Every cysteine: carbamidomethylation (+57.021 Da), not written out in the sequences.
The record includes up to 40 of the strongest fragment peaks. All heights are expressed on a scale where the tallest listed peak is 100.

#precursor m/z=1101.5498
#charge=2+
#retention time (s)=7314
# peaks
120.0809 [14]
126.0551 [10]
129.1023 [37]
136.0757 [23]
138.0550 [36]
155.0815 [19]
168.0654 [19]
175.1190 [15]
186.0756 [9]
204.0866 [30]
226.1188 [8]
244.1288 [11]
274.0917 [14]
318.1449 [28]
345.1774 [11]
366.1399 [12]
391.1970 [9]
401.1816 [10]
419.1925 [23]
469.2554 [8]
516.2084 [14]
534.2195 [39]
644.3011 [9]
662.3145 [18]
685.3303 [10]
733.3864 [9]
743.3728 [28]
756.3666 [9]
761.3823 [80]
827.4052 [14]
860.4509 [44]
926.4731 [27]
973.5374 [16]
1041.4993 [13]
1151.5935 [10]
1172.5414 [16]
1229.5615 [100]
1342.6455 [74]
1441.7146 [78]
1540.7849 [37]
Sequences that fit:
1. [+26.0157]-AGYTDKVVIGMDVAASEFFR 0.90
Precursor mass error: +1.1 ppm | Matched intensity: 81% | Bond coverage: 16 of 19 | Species: Homo sapiens
Assigned peaks:
- imm(F), 120.0809
- imm(Y), 136.0757
- b2+, 155.0815
- y1+, 175.1190
- internal DK, 244.1288
- b3+, 318.1449
- internal TDK, 345.1774
- a4+, 391.1970
- b4-H2O+, 401.1816
- b4+, 419.1925
- y3+, 469.2554
- b5-H2O+, 516.2084
- b5+, 534.2195
- b6-H2O+, 644.3011
- b6+, 662.3145
- y5+, 685.3303
- a7+, 733.3864
- b7-H2O+, 743.3728
- y6+, 756.3666
- b7+, 761.3823
- y7+, 827.4052
- b8+, 860.4509
- y8+, 926.4731
- b9+, 973.5374
- y9+, 1041.4993
- y10+, 1172.5414
- y11+, 1229.5615
- y12+, 1342.6455
- y13+, 1441.7146
- y14+, 1540.7849

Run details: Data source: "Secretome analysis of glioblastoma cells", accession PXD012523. Sample from Homo sapiens. Sample details: strain: LN308 glioblastoma cell line; material: conditioned medium (secretome); medium: serum-free DMEM; extract: ethanol-precipitated proteins, tryptic digest. Enzymatic digestion was performed using trypsin. Fragmentation by HCD; spectra measured on Q Exactive.